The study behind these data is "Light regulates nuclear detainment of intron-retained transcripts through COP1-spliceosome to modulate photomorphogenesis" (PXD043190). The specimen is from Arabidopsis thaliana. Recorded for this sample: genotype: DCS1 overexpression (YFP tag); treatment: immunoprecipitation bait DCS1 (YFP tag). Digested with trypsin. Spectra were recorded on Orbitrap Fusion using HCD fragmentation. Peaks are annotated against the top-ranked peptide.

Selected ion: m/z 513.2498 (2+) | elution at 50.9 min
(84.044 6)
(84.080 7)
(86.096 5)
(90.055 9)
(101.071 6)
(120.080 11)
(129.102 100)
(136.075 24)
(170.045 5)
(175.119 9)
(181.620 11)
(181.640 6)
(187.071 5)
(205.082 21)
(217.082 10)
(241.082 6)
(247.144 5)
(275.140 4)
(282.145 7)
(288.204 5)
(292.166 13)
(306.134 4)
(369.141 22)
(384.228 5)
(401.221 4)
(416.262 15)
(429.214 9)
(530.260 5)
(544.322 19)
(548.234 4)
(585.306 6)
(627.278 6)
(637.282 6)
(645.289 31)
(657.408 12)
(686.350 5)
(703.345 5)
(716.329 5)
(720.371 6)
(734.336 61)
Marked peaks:
y7 734.34
PPSFTD internal 645.29
immonium Y 136.08
y2 205.08
b2 292.17
immonium F 120.08
y1 90.06
PPSF internal 429.21
PPS internal 282.15
immonium K-NH3 84.08
b6 720.37
y6 637.28
PPSFT internal 530.26
y7-H2O 716.33
b6-NH3 703.35
y2-H2O 187.07
b2-NH3 275.14
PSFTD internal 548.23
Proposed peptide: YKPPSFTDA (0.99)
PTMs: none | Elemental formula: C48H68N10O15 | Calculated mass: 1024.4866 Da | Precursor mass error: -1.5 ppm | Explained intensity: 46% | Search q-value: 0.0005 | Neutral mass: 1024.485 Da | Termini: one end was not made by the enzyme